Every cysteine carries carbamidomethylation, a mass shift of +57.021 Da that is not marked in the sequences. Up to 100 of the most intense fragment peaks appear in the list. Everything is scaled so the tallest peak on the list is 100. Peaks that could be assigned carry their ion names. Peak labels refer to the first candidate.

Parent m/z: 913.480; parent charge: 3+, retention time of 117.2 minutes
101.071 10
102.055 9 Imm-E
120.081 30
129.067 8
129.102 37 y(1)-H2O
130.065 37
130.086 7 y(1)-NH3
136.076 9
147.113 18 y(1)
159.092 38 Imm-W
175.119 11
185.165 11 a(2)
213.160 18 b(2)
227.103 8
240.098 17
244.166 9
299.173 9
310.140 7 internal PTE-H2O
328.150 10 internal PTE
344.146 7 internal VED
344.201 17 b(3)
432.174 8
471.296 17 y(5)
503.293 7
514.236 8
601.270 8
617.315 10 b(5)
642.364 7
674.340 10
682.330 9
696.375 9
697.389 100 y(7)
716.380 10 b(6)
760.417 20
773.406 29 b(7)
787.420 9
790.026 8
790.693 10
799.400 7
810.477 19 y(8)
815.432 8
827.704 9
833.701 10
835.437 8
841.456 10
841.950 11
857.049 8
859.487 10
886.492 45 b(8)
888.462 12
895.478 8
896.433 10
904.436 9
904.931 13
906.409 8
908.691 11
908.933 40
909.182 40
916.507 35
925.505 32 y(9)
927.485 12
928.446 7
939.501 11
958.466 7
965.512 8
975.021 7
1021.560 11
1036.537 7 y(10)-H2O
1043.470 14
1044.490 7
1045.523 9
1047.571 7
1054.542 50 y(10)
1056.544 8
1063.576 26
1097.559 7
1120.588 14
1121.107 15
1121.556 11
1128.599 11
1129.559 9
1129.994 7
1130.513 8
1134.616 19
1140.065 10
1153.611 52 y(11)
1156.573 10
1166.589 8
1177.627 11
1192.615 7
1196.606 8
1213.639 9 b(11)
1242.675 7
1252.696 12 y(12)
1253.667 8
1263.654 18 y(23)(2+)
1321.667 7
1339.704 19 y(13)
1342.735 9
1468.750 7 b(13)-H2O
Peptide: VIMLCVGIPTEWSVVEDLPEGPAVK - high, 99%
Modifications: only the fixed ones | Share of listed intensity explained: 42% | Specificity: one end was not made by the enzyme

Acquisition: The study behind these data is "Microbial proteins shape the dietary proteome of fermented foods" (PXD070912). Experimental condition: material: tempeh; extract: SDS lysate, S-Trap tryptic peptides. The peptides come from proteins digested with trypsin. The instrument was Orbitrap Exploris 480, and the fragmentation method was HCD.